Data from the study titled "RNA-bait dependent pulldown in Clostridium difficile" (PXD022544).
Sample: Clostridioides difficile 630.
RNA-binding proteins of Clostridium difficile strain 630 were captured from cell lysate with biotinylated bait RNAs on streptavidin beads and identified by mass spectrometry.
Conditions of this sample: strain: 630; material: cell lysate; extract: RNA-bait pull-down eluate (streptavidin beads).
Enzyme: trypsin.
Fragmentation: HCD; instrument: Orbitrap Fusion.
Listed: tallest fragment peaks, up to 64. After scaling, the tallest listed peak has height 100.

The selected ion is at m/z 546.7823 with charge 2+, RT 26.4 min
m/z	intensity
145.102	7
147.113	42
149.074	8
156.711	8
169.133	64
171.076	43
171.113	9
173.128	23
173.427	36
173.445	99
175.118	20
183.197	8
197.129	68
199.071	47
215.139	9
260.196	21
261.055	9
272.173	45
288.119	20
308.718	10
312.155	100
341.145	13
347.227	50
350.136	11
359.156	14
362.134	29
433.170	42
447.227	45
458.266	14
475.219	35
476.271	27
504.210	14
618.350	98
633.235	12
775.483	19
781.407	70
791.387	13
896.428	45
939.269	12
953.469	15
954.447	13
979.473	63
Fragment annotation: {"147.11": "y1 +K", "260.20": "y2 +I", "347.23": "y3 +S", "476.27": "y4 +E", "618.35": "y6 +AA", "781.41": "y7 +Y", "896.43": "y8 +D", "953.47": "y9 +G", "197.13": "b2 +(+26)-IG", "312.16": "b3 +D", "475.22": "b4 +Y", "458.27": "y4-H2O", "169.13": "a2", "447.23": "a4", "288.12": "internal AES", "350.14": "internal DYA", "359.16": "internal AAES"}
First choice: (+26)-IGDYAAESIK
ID confidence: 80%
Precursor neutral mass: 1091.550 Da